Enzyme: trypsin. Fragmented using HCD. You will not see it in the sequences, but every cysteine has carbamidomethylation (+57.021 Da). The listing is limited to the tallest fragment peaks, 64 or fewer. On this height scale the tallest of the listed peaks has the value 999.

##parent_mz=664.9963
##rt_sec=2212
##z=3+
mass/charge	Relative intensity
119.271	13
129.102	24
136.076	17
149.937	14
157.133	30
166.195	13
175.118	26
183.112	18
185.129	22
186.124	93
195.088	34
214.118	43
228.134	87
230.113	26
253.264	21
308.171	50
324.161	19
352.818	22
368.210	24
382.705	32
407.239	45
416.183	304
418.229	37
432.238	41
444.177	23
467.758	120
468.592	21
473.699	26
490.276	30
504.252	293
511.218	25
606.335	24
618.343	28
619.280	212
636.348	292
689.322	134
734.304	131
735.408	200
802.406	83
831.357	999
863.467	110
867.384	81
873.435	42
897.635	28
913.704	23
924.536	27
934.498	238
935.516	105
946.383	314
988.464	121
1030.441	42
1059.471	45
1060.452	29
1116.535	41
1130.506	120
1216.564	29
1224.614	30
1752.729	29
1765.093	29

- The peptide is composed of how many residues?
  It has 19 residues.

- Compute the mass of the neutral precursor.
  1991.967 Da. Working: subtract the proton mass 1.00728 from the m/z, then multiply by 3.

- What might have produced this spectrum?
  GHLVTQVQAIDPDDGANSR
Assignment confidence: 0.99
Not ruled out: nothing close

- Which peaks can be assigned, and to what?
  175.118: y1 | 504.252: y5 | 619.280: y6 | 734.304: y7 | 831.357: y8 | 416.183: y8(2+) | 946.383: y9 | 473.699: y9(2+) | 1059.471: y10 | 1130.506: y11 | 195.088: b2 | 308.171: b3 | 407.239: b4 | 636.348: b6 | 735.408: b7 | 368.210: b7(2+) | 863.467: b8 | 432.238: b8(2+) | 934.498: b9 | 467.758: b9(2+) | 490.276: b5-H2O | 618.343: b6-H2O | 157.133: internal-AI-CO | 185.129: internal-AI | 228.134: internal-QV | 230.113: internal-TQ

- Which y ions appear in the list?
  y1, y5, y6, y7, y8, y9, y10 and y11.

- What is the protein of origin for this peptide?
  Protocadherin Fat 3 (FAT3, Q8TDW7), residues 2616 to 2634.